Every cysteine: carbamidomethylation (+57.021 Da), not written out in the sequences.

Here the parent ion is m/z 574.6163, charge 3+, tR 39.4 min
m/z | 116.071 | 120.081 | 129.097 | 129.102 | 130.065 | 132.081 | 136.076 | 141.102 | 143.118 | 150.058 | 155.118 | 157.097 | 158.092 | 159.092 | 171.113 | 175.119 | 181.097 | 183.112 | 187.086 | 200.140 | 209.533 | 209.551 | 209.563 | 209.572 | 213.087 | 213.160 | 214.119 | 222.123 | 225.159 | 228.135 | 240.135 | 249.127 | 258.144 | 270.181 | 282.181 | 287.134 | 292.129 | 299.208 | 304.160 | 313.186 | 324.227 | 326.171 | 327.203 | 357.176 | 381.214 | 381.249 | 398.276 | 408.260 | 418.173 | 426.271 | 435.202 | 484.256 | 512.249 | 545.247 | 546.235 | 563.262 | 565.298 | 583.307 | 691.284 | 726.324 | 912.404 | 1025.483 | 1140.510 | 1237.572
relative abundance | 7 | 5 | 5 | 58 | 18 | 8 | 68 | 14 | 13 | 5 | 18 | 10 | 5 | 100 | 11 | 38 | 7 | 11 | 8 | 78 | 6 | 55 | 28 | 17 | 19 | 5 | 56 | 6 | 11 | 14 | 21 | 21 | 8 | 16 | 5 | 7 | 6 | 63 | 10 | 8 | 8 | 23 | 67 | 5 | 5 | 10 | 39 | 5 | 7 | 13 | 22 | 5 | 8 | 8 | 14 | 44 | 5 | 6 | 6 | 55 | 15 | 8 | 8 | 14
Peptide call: NIEKPDLWYQMER
How sure: 99%
Mods: none
Cleavages seen: 11 of 12
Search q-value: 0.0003
Precursor neutral mass: 1720.827 Da
Fragment matches:
ion	m/z
W immonium	159.092
a2	200.140
Y immonium	136.076
y5	726.324
y4	563.262
y1	175.119
int PDL	326.171
y3	435.202
int EK-H2O	240.135
int PD	213.087
y6	912.404
b2	228.135
y4-NH3	546.235
y9	1237.572
y2	304.160
y4-H2O	545.247
y7	1025.483
int EK	258.144
y8	1140.510
int PDLW	512.249
y2-NH3	287.134
y3-NH3	418.173
int YQ	292.129
b3	357.176
b5-NH3	565.298
y1-NH3	158.092

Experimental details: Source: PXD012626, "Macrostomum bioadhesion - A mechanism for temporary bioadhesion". Sample species: Macrostomum lignano. Conditions of this sample: strain: DV1. enzyme=trypsin. The instrument was Q Exactive, and the fragmentation method was HCD.